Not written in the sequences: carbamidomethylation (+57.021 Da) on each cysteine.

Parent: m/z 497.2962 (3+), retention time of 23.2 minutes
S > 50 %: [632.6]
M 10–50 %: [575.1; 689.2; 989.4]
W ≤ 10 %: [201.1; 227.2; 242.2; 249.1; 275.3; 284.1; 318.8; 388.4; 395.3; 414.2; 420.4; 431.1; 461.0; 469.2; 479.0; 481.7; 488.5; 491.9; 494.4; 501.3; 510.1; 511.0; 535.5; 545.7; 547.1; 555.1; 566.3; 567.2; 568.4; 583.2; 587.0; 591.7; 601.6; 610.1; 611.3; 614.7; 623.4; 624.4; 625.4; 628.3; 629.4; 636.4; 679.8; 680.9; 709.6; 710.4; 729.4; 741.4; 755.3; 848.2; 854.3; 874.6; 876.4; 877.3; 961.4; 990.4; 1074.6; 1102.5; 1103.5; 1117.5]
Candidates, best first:
1. LIDGREAVTFLKK (prob. 99%)
Modifications: none; Precursor error: +0.2 ppm; Explained intensity: 64%; Bonds covered: 8 of 12; Observed mass: 1488.867 Da
Peak labels: y2 at 275.3; y3 at 388.4; y4 at 535.5; y5 at 636.4; y10^2 at 575.1; y11^2 at 632.6; y12^2 at 689.2; b2 at 227.2; b7 at 755.3; b10 at 1102.5; y11-H2O^2 at 623.4; b10 isotope at 1103.5

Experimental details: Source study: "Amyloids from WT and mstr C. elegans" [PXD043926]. Sample origin: Caenorhabditis elegans. Young adult worms homogenized in NP-40 lysis buffer, Benzonase-treated; insoluble pellet washed, amyloids recovered in water washes and salted out with 200 mM NaCl; trypsin and chymotrypsin digestion; Orbitrap Fusion Lumos LC-MS/MS. Conditions of this sample: strain: N2; genotype: wild type; material: whole worms; time: young adult; extract: amyloid enrichment (water-recovered, NaCl-precipitated insoluble fraction). Protein cleavage by trypsin. Tandem mass spectra were obtained on Orbitrap Fusion Lumos by means of HCD fragmentation. Fragment masses are of low resolution, good to about 0.5 m/z.